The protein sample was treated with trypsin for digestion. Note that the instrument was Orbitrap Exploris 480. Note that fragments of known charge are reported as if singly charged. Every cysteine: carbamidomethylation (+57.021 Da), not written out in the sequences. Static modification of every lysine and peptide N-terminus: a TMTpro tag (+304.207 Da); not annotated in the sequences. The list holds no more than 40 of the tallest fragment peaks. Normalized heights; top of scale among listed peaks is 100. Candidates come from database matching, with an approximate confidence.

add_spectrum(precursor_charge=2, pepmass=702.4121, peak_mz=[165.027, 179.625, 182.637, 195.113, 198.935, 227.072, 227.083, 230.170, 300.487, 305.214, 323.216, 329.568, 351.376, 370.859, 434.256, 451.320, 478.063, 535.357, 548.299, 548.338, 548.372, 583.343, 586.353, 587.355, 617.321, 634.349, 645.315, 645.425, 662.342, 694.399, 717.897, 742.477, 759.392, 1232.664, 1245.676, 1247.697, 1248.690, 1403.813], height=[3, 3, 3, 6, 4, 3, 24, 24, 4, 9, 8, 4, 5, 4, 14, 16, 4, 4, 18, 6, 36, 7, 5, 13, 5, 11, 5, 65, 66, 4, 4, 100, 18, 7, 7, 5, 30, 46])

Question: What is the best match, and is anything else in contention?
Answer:
1. ENNPPPK [0.99]

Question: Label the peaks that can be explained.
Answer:
451.320,y1
548.372,y2
645.425,y3
742.477,y4
434.256,b1
548.299,b2
662.342,b3
759.392,b4
645.315,b3-NH3
634.349,a3
1403.813,prec
195.113,internal PP
305.214,intact tag

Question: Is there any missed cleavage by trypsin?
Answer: Zero missed sites.

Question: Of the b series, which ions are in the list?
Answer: b1, b2, b3 and b4.

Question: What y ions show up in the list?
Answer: y1, y2, y3 and y4.

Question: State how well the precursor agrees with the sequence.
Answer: Taking 702.4106 as the calculated m/z, the error equals +2.2 ppm.